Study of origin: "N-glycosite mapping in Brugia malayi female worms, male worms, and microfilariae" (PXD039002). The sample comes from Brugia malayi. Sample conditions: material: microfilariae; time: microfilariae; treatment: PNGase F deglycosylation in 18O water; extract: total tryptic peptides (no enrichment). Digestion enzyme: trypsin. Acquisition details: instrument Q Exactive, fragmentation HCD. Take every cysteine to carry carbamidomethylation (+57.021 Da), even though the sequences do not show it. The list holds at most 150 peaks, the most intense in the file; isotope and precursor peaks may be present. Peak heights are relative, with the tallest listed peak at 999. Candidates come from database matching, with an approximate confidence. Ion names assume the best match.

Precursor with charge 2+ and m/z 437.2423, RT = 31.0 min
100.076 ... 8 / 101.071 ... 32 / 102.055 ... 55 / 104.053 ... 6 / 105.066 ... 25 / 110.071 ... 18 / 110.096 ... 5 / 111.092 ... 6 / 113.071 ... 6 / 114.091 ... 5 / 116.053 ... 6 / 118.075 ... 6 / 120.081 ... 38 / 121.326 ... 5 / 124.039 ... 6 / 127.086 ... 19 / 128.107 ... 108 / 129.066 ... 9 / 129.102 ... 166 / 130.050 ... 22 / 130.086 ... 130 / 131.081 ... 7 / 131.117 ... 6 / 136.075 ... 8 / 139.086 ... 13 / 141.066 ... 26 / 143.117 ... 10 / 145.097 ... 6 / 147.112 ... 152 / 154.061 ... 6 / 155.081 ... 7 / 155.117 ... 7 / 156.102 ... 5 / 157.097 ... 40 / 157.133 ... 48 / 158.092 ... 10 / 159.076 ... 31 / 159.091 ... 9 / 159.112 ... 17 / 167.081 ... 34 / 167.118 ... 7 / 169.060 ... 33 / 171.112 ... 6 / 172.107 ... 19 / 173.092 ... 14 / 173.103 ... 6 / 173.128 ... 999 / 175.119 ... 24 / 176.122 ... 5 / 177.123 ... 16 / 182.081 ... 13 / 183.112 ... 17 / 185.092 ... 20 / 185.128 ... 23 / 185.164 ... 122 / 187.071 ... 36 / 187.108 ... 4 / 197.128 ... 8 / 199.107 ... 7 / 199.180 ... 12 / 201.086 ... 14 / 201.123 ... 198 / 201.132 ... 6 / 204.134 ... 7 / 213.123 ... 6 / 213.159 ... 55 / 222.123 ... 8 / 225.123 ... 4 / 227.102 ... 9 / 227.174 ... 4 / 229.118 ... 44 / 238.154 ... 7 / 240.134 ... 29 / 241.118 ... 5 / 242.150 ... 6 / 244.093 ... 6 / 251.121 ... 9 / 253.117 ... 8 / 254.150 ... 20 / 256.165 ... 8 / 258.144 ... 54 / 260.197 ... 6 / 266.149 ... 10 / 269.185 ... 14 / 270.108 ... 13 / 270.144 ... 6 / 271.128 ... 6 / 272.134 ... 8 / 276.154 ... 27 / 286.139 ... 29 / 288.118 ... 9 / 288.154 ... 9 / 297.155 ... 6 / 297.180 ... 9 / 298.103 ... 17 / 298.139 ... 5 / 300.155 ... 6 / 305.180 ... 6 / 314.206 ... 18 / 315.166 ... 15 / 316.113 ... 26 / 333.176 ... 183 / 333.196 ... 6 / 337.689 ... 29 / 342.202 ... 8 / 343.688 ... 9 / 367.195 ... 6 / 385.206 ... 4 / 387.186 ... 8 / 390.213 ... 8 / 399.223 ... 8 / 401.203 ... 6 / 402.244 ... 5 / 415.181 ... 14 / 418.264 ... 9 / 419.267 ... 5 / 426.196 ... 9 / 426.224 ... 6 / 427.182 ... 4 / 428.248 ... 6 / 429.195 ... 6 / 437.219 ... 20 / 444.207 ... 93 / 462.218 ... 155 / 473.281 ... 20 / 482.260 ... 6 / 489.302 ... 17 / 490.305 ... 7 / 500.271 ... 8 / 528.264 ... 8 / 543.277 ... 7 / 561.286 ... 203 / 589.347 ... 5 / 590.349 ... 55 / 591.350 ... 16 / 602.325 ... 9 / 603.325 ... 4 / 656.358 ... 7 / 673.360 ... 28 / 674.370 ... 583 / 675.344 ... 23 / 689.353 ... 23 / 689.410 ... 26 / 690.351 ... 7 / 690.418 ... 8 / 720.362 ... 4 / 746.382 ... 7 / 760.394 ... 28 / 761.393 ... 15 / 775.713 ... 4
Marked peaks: y1 175.119 | y3 402.244 | y4 473.281 | y5 602.325 | y6 673.360 | y7 760.394 | b2 201.123 | b4 401.203 | y1-NH3 158.092 | y2-NH3 272.134 | b2-H2O 183.112 | b3-H2O 254.150 | a2 173.128 | int. SAE-H2O 270.108 | int. SAE 288.118 | int. AEAL 385.206 | imm E 102.055 | y1 13C 176.122 | y5 13C 603.325 | y7 13C 761.393
Potential peptides:
1. ISAEALNR - highly likely, 95%
Theoretical neutral mass: 872.4716 Da; Source protein: Bm9871 (Bm9871, A0A1I9G292); Protein positions: 401-408; Precursor neutral mass: 872.470 Da
Probable co-eluting peptide: SIIVEGEK, 2+, precursor 437.75. Ions: y1 147.112 | y2 276.154 | b3 314.206 | y3 333.176 | y4 462.218 | y5 561.286 | y6 674.370